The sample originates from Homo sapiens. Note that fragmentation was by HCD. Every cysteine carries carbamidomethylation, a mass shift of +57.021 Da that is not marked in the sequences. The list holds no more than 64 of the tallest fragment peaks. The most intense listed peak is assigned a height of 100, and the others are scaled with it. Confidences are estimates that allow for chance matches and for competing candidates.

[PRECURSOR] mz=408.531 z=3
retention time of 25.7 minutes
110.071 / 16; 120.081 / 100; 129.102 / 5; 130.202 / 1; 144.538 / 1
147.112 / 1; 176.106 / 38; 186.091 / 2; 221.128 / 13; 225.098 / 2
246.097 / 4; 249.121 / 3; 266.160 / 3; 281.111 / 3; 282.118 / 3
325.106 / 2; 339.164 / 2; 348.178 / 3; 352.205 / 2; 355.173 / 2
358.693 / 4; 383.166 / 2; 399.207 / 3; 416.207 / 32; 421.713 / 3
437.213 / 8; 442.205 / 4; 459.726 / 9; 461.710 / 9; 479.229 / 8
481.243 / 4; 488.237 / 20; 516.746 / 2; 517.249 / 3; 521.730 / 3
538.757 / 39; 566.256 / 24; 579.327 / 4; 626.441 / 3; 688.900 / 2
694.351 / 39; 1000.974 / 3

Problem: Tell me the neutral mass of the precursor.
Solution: From (m/z − 1.00728) × 3 we get 1222.571 Da.

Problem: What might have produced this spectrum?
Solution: FTGSHKERFD
Estimated confidence: 99%
Alternatives: none close

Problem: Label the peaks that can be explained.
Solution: imm H 110.071; imm F 120.081; a2 221.128; int. SH 225.098; b2 249.121; int. HK 266.160; y2 281.111; int. GSH 282.118; y5-17^2 339.164; int. TGSH 383.166; y6^2 416.207; y3 437.213; y7^2 459.726; y8-18^2 479.229; y8^2 488.237; y9^2 538.757; y4 566.256; y5 694.351

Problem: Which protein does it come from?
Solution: Tubulin polymerization-promoting protein (TPPP, O94811), residues 172 to 181.

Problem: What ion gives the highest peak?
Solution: What appears at m/z 120.081 is imm F, namely the immonium ion of phenylalanine.